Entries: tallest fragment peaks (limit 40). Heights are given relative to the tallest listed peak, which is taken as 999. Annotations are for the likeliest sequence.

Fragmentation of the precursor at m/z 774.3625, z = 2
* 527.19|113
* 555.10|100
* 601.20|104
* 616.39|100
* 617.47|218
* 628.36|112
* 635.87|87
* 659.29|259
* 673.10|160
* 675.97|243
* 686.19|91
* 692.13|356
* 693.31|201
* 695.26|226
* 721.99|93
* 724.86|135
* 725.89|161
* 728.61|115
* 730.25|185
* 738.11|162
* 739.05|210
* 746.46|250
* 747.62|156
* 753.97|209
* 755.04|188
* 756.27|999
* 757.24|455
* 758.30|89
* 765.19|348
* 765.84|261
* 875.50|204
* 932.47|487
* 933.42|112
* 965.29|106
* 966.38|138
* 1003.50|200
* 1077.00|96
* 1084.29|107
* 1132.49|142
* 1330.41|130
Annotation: 527.19: b_6-H2O; 616.39: b_7; 617.47: y_7; 673.10: b_8; 695.26: y_15++; 739.05: y_16++; 746.46: y_8; 747.62: y_8 isotope; 765.19: prec-H2O++; 875.50: y_9; 932.47: y_10; 933.42: y_10 isotope; 1003.50: y_11; 1132.49: y_12; 1330.41: b_15
Candidate: ASAGEEAGEEGGTALAK (0.50) or ASAGEEAGEESGAALAK (0.45)
More than one peptide fits the precursor and some of the fragments.
Observed mass: 1546.710 Da

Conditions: Only two runs are present: one labelled as a control and one labelled 'PDSSalt', probably a salt treatment or a different sample type. The enzyme used for digestion was trypsin. Peptides were fragmented with CID. MS2 resolution: low (0.5 m/z tolerance).